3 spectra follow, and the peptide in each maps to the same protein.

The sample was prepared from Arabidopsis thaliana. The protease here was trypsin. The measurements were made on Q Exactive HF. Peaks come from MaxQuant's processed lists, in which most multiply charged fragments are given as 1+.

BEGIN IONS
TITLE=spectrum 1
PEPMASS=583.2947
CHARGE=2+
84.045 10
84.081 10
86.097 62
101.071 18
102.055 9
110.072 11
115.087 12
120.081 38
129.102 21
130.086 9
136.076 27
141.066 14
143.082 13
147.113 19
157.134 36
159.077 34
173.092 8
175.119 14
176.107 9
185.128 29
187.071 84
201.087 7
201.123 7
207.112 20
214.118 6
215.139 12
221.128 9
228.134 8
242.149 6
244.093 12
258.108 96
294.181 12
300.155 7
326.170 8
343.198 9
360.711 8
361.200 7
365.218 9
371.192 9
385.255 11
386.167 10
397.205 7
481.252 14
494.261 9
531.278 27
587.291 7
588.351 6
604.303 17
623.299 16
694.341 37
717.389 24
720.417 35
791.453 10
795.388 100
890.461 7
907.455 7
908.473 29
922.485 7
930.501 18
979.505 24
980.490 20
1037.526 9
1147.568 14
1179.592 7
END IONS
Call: GEALTAEEAFK (good)
Annotated peaks: [(147.11, "y1"), (294.18, "y2"), (365.22, "y3"), (494.26, "y4"), (623.30, "y5"), (694.34, "y6"), (795.39, "y7"), (908.47, "y8"), (979.51, "y9"), (187.07, "b2"), (258.11, "b3"), (371.19, "b4"), (129.10, "y1-H2O"), (130.09, "y1-NH3"), (890.46, "y8-H2O"), (481.25, "y9-H2O(2+)"), (159.08, "a2"), (343.20, "a4"), (157.13, "AL-CO internal"), (173.09, "TA internal"), (185.13, "AL internal"), (201.09, "EA internal"), (215.14, "LT internal"), (84.05, "E-H2O immonium"), (84.08, "K-NH3 immonium"), (86.10, "L/I immonium"), (102.06, "E immonium"), (120.08, "F immonium")]

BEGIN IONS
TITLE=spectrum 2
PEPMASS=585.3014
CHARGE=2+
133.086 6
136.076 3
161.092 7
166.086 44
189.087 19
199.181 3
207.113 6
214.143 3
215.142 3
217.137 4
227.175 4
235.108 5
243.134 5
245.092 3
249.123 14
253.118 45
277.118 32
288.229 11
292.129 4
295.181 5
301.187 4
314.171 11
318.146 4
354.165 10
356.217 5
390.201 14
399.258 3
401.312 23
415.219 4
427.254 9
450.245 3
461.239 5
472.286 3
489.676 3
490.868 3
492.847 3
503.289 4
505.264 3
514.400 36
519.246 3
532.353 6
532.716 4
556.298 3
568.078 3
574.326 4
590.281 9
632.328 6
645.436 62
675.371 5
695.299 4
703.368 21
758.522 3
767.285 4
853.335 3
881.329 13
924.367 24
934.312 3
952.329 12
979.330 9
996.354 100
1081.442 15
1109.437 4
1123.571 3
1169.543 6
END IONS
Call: FEILEAITSF (firm)
Annotated peaks: [(166.09, "y1"), (253.12, "y2"), (354.17, "y3"), (277.12, "b2"), (390.20, "b3"), (503.29, "b4"), (632.33, "b5"), (703.37, "b6"), (235.11, "y2-H2O"), (249.12, "a2"), (675.37, "a6"), (314.17, "LEA internal"), (356.22, "EIL internal"), (415.22, "EAIT internal"), (427.25, "ILEA internal")]

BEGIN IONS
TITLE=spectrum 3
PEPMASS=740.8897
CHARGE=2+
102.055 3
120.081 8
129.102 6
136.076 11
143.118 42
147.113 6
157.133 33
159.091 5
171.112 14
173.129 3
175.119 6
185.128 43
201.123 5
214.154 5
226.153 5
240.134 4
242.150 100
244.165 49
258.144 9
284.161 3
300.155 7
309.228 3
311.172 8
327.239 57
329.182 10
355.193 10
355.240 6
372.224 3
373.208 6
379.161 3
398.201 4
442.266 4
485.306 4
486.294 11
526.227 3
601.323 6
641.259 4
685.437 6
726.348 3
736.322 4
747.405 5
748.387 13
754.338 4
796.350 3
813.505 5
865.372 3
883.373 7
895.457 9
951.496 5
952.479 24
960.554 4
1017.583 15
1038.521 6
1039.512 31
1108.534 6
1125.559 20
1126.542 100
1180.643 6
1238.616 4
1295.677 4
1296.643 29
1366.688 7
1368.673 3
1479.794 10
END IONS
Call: LAGISSGFFDLQ(+0.98)PK (firm)
Annotated peaks: [(147.11, "y1"), (244.17, "y2"), (373.21, "y3"), (486.29, "y4"), (601.32, "y5"), (748.39, "y6"), (895.46, "y7"), (952.48, "y8"), (1039.51, "y9"), (1126.54, "y10"), (1296.64, "y12"), (185.13, "b2"), (242.15, "b3"), (442.27, "b5"), (129.10, "y1-H2O"), (226.15, "y2-H2O"), (1108.53, "y10-H2O"), (157.13, "a2"), (214.15, "a3"), (143.12, "GI-CO internal"), (171.11, "GI internal"), (173.13, "IS-CO internal"), (201.12, "IS internal"), (240.13, "GIS-H2O internal"), (258.14, "GIS internal"), (329.18, "AGIS internal"), (379.16, "SSGF internal"), (120.08, "F immonium")]

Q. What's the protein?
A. Phenylalanine ammonia-lyase 1 (PAL1, P35510).

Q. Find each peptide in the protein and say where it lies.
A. FEILEAITSF (185-194), GEALTAEEAFK (238-248), LAGISSGFFDLQPK (249-262).

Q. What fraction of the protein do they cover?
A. The covered part amounts to 35 of 725 residues (5%).